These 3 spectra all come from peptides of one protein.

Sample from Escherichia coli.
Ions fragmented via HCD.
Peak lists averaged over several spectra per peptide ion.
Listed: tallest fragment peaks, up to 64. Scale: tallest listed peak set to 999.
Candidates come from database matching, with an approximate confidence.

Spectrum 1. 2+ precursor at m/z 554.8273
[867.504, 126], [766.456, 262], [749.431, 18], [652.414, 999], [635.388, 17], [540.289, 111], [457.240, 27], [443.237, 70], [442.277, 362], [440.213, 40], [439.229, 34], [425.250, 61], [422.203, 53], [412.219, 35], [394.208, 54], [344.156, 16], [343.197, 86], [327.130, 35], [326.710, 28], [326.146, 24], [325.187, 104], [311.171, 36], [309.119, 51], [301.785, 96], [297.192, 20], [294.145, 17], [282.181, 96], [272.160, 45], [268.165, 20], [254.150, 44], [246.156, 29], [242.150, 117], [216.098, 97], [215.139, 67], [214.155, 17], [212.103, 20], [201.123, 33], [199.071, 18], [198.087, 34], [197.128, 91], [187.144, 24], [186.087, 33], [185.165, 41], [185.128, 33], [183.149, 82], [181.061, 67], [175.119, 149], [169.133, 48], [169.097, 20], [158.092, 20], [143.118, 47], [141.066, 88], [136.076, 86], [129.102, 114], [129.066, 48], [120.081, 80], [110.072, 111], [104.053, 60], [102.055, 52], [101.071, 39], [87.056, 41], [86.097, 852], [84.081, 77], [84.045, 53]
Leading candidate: AGLTNPLPVAR
Match probability: 99%
Peak annotations: y6 652.414; L/I immonium 86.097; y4 442.277; y7 766.456; y1 175.119; y8 867.504; b3 242.150; b4-H2O 325.187; int TN 216.098; int PV 197.128; b4 343.197; int LT 215.139; y4-NH3 425.250; int PV-CO 169.133; b2 129.066; int GLT 272.160; int GLT-H2O 254.150; N immonium 87.056; b5-NH3 440.213; a2 101.071; b5-H2O 439.229; int TN-H2O 198.087; y2 246.156; y6^2 326.710; b5 457.240; int LT-CO 187.144; int PVA 268.165; y1-NH3 158.092; int NP 212.103; y7-NH3 749.431; y6-NH3 635.388; a3 214.155

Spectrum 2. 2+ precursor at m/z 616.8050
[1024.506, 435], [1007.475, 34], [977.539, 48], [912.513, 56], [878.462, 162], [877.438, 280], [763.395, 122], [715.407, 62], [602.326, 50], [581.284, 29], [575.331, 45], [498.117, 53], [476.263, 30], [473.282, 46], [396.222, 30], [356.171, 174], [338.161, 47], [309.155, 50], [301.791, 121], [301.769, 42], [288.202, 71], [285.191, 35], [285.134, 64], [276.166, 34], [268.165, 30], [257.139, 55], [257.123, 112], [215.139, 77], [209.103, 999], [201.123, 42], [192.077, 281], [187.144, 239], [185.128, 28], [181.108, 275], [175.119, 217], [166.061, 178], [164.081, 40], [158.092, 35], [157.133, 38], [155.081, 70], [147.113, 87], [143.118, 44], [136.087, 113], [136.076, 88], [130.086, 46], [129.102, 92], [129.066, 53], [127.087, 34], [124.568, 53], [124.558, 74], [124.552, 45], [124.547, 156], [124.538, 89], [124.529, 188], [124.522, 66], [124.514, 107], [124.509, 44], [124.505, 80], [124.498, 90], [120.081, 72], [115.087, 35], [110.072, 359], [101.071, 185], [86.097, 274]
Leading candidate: AHFNGMVMAVR
Match probability: 99%
Peak annotations: b2 209.103; y9 1024.506; H immonium 110.072; y8 877.438; a2 181.108; y1 175.119; b3 356.171; y7 763.395; F immonium 120.081; int HF 285.134; int HF-CO 257.139; b3-H2O 338.161; y5 575.331; y1-NH3 158.092; y9-NH3 1007.475; y4 476.263; y10^2 581.284

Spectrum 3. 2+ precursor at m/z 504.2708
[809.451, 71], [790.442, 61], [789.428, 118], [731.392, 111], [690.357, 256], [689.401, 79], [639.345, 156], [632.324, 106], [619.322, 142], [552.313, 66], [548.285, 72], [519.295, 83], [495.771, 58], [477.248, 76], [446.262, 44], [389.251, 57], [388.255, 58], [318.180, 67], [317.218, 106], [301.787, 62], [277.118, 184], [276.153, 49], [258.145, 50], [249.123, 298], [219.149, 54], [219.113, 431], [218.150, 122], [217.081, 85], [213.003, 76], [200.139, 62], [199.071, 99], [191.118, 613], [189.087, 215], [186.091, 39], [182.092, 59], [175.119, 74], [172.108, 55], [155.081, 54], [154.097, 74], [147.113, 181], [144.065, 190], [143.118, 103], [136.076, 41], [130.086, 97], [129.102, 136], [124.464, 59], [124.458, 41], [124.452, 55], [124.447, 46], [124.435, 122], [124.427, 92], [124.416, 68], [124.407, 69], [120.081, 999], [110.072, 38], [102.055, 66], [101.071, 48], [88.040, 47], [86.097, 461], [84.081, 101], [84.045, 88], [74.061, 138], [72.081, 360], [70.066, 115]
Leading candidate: AFVAAAC[+57.0215]GLK
Match probability: 99%
Peak annotations: F immonium 120.081; a2 191.118; L/I immonium 86.097; b2 219.113; V immonium 72.081; y7 690.357; y1 147.113; y6 619.322; y1-H2O 129.102; y8 789.428; y3 317.218; K-NH3 immonium 84.081; y1-NH3 130.086; y4 477.248; y5 548.285; b3 318.180; y8+i 790.442

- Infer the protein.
  Bifunctional protein TrpGD (trpGD, P00904).

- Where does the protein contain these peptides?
  AGLTNPLPVAR (121-131), AHFNGMVMAVR (148-158), AFVAAACGLK (294-303).

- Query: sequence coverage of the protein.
  6% coverage, from 32 of 531 residues.